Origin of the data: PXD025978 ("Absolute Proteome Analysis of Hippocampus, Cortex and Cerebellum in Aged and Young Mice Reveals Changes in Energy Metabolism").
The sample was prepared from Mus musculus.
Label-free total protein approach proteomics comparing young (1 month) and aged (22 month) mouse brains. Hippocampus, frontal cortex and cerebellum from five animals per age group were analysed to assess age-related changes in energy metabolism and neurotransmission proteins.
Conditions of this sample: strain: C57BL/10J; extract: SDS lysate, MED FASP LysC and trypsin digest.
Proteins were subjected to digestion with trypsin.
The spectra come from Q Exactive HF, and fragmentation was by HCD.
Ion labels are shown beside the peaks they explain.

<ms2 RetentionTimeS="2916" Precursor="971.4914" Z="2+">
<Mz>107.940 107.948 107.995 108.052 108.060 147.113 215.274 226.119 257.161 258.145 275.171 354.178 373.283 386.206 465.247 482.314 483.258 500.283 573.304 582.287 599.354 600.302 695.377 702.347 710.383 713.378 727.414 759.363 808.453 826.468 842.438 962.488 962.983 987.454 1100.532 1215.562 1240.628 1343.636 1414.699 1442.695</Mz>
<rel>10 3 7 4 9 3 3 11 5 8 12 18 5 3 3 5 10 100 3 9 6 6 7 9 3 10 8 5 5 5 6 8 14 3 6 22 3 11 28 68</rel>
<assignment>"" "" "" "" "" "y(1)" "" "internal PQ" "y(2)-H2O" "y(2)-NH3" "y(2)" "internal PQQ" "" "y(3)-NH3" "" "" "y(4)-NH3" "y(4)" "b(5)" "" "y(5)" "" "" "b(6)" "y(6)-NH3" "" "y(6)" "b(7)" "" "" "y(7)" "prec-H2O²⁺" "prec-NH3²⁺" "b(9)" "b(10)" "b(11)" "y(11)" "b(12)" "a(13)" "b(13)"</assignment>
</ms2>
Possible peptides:
#1 LRSSEEGPMLDQVPQQK	99%
Elemental formula: C81H136N24O29S
Theoretical neutral mass: 1940.9626 Da
Precursor error: +2.9 ppm
Cleavages seen: 10 of 16
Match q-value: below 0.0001
Neutral mass: 1940.968 Da